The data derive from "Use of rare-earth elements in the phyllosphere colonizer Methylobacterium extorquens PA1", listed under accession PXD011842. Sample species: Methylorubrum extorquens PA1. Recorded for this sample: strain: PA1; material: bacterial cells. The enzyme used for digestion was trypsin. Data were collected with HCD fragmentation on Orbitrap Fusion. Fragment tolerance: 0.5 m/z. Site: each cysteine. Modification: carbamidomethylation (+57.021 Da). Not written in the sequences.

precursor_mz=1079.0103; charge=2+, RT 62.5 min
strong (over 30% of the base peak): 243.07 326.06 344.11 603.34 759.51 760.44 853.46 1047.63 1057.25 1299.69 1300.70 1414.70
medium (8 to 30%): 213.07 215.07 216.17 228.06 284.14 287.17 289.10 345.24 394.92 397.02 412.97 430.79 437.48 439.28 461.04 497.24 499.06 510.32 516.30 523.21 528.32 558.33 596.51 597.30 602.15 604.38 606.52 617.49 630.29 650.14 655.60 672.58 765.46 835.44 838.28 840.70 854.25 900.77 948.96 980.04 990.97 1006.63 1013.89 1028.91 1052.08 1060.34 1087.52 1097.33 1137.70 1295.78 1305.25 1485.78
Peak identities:
- y2 +NR, 289.10
- y5 +GGL, 516.30
- y6 +S, 603.34
- y8 +SY, 853.46
- y10 +AY, 1087.52
- y12 +PD, 1299.69
- y13 +D, 1414.70
- y14 +A, 1485.78
- b2 +LE, 243.07
- b3 +T, 344.11
- b6 +LSQ, 672.58
- y8-18, 835.44
- b3-18, 326.06
- b4-18, 439.28
- a2, 215.07
- y12+i, 1300.70
Matches:
1. LETLSQADPDAYSYSGGLNR - 0.99
Molecular formula: C92H141N25O35
Calculated mass: 2156.0022 Da
Error: +1.8 ppm
Taxon: Methylorubrum extorquens
Residues whose order the peaks leave open: L1-E2, L4-Q6, P9-D10, A11-Y12, S13-Y14, G16-L18, N19-R20